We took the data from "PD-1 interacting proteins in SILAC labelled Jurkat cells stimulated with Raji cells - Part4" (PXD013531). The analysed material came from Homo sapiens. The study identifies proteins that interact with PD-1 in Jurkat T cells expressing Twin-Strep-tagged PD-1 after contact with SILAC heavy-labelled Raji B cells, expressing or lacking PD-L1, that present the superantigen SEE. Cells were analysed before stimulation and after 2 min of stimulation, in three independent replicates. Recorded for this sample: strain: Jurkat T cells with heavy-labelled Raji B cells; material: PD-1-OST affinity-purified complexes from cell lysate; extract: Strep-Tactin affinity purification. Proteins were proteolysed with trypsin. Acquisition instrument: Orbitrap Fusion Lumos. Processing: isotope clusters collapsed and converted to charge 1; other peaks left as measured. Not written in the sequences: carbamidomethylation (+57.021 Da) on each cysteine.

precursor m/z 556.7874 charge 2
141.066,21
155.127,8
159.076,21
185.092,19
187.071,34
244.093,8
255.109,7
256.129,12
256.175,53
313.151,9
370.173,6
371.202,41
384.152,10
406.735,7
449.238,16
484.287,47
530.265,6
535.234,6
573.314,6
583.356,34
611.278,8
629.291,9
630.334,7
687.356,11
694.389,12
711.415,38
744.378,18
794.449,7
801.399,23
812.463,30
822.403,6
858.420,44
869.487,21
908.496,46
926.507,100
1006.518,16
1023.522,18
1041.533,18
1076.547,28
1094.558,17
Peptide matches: {"ADGGTQVIDTK(+8)": "99%"}
Calculated mass: 1111.5601 Da
Error: +0.2 ppm
Share of listed intensity explained: 67%
Bonds covered: 10 of 10
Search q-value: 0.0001
Protein's organism: Homo sapiens
Measured neutral mass: 1111.560 Da
Fragment assignments: 155.127: y(1), 256.175: y(2), 371.202: y(3), 484.287: y(4), 583.356: y(5), 711.415: y(6), 812.463: y(7), 406.735: y(7)²⁺, 869.487: y(8), 926.507: y(9), 1041.533: y(10), 187.071: b(2), 244.093: b(3), 629.291: b(7), 694.389: y(6)-NH3, 794.449: y(7)-H2O, 908.496: y(9)-H2O, 1023.522: y(10)-H2O, 384.152: b(5)-H2O, 611.278: b(7)-H2O, 159.076: a(2)